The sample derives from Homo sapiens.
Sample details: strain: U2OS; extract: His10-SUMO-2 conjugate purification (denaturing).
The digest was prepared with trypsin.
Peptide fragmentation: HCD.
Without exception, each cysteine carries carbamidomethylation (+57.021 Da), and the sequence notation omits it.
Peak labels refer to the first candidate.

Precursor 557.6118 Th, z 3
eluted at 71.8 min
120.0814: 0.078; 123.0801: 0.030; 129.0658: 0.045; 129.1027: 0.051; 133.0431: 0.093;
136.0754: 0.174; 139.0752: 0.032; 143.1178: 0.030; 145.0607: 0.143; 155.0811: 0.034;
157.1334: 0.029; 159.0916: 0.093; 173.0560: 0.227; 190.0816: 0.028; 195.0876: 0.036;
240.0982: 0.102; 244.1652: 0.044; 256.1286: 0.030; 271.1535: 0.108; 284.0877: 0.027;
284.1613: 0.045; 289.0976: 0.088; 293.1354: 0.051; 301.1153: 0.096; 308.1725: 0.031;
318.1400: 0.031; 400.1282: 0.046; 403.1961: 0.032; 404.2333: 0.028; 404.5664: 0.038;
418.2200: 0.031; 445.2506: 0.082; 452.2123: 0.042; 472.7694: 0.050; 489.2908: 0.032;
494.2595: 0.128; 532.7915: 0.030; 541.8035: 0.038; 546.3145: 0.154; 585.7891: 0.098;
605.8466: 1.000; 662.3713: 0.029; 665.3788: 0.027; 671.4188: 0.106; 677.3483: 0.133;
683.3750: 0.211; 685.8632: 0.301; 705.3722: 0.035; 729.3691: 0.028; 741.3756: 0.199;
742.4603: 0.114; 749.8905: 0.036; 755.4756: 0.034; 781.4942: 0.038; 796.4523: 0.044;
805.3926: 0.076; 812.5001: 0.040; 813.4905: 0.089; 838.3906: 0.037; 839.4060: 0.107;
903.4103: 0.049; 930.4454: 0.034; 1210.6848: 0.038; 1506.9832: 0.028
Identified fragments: 489.2908 [y3] | 546.3145 [y4] | 683.3750 [y5] | 796.4523 [y6] | 1210.6848 [y10] | 605.8466 [y10^2] | 404.2333 [y10^3] | 685.8632 [y11^2] | 749.8905 [y12^2] | 173.0560 [b1] | 301.1153 [b2] | 129.1027 [y1-H2O] | 677.3483 [y11-NH3^2] | 741.3756 [y12-NH3^2] | 284.0877 [b2-NH3] | 145.0607 [a1] | 155.0811 [internal PG] | 195.0876 [internal HG] | 289.0976 [internal QC] | 308.1725 [internal LHG] | 665.3788 [internal PGFLLH] | 120.0814 [Imm-F] | 133.0431 [Imm-C(cam)] | 159.0916 [Imm-W] | 404.5664 [y10^3 13C]
Proposed sequence: (+43.01)-EQCPGFLLHGWRK
Probability correct: 99%
Mods: carbamylation on the N-terminus
Calculated monoisotopic mass: 1669.8147 Da
Mass error: -0.7 ppm
From protein: Prickle planar cell polarity protein 3 (PRICKLE3, O43900)
Location: 32-44
Organism: Homo sapiens
Neutral mass: 1669.814 Da